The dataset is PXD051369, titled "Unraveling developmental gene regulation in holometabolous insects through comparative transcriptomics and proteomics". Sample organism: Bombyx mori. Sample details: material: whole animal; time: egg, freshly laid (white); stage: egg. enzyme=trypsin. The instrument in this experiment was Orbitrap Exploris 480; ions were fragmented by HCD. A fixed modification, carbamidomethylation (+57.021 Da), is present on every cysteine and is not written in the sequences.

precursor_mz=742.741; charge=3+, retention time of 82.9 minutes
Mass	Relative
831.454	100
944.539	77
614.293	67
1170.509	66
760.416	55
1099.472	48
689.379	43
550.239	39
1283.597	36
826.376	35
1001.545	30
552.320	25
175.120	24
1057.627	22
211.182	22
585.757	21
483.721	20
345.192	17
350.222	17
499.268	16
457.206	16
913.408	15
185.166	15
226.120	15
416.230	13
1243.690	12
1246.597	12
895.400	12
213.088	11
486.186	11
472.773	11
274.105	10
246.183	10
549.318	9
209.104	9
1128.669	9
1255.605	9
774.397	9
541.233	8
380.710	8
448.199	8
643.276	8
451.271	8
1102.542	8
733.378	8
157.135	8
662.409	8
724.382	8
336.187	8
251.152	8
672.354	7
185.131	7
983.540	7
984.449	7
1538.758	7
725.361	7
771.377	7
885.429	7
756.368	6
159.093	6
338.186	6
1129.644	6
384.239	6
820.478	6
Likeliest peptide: VLHAQISAYNKPN[Deamidated]EMVALVK
Match probability: 75%
Other possibilities: none of these, 25%
Interpreted peaks: y(9) 1001.545; b(3) 350.222; a(2) 185.166; y(11) 1243.690; y(2) 246.183; b(5) 549.318; y(14)-NH3++ 774.397; b(6) 662.409; b(9) 983.540; y(10) 1129.644; b(8) 820.478